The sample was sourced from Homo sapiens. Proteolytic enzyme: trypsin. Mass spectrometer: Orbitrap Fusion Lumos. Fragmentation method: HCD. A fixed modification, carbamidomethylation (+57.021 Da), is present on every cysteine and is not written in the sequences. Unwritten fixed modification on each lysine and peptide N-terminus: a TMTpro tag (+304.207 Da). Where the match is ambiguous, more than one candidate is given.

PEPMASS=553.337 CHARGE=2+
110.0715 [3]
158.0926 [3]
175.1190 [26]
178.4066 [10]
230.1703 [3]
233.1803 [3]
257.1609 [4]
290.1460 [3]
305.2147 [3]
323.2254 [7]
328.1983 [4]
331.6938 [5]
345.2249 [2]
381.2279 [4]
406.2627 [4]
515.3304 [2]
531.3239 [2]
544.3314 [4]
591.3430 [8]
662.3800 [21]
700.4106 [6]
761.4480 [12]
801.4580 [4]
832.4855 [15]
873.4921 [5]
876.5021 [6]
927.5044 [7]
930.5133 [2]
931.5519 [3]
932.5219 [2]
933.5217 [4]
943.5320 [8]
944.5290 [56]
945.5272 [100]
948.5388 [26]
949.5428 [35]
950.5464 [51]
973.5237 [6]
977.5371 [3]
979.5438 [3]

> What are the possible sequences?
TGQAVAVR
How sure: secure

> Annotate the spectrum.
175.1190 [y1], 662.3800 [b4], 832.4855 [b6], 761.4480 [b5], 591.3430 [b3], 700.4106 [y7], 328.1983 [y3-NH3], 406.2627 [b1], 257.1609 [y2-NH3], 544.3314 [precursor-H2O^2+], 931.5519 [b7], 158.0926 [y1-NH3], 305.2147 [tag ion], 345.2249 [y3], 515.3304 [y5]

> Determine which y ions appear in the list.
y1, y3, y5 and y7.

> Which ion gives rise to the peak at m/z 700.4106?
m/z: 700.4106 | Ion: y7 | Description: the last 7 residues (GQAVAVR), charge 1+